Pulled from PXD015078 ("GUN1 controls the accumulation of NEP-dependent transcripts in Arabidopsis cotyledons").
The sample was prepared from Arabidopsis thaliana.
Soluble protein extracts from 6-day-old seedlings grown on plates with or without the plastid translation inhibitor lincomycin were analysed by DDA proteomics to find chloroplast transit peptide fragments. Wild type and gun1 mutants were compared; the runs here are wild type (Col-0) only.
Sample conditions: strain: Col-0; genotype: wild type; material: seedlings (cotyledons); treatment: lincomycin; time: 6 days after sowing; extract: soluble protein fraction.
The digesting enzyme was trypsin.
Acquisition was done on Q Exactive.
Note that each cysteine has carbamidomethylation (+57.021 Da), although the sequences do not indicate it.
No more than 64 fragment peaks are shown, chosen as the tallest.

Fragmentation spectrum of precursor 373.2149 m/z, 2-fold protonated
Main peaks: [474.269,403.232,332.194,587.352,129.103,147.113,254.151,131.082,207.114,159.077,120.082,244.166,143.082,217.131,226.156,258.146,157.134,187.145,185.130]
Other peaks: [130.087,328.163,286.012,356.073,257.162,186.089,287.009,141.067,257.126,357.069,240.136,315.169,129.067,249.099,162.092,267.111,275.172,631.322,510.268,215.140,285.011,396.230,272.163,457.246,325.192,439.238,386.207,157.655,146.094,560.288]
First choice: GTIAAGQK (99%)
PTMs: none
Chemical formula: C31H56N10O11
Mass error: +3.0 ppm
Measured neutral mass: 744.415 Da
Residues whose order the peaks leave open: G1-T2
Fragment ions:
- 129.067: int AG
- 129.103: y1-H2O
- 130.087: y1-NH3
- 131.082: a2
- 141.067: b2-H2O
- 143.082: int AA
- 147.113: y1
- 157.134: int IA-CO
- 159.077: b2
- 185.130: int IA
- 186.089: int GQ
- 187.145: int TI-CO
- 215.140: int TI
- 244.166: a3
- 254.151: b3-H2O
- 257.126: int AGQ
- 257.162: y2-H2O
- 258.146: y2-NH3
- 272.163: b3
- 275.172: y2
- 315.169: y3-NH3
- 325.192: b4-H2O
- 328.163: int AAGQ
- 332.194: y3
- 386.207: y4-NH3
- 396.230: b5-H2O
- 403.232: y4
- 457.246: y5-NH3
- 474.269: y5
- 587.352: y6